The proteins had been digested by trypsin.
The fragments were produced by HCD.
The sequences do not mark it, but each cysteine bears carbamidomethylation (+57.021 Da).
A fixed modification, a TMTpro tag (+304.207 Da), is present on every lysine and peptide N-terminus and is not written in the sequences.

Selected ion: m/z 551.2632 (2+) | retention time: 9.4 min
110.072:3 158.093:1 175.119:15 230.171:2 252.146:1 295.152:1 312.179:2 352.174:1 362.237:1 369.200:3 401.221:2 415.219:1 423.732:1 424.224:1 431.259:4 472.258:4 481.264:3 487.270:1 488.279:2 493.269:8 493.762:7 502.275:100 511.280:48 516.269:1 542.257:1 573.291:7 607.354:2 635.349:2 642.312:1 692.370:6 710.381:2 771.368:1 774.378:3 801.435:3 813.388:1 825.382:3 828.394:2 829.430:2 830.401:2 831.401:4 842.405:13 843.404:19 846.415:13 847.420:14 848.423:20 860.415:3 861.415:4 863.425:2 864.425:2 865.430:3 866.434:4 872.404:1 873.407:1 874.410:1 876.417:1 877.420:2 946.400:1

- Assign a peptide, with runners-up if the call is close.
  GS[+79.9663]GFGHR
Estimated confidence: 99%

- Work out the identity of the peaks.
  - Imm-H, 110.072
- y1-17, 158.093
- y1, 175.119
- y2-17, 295.152
- y2, 312.179
- y3-17, 352.174
- b1, 362.237
- y3, 369.200
- b6-98^2, 415.219
- b2-98, 431.259
- b3-98, 488.279
- prec-98^2, 502.275
- y4, 516.269
- prec-18^2, 542.257
- y5, 573.291
- b4-98, 635.349
- y6-98, 642.312
- b5-98, 692.370
- b6-98, 829.430

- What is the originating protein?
  Gap junction beta-1 protein (Gjb1, P28230), residues 232 to 238.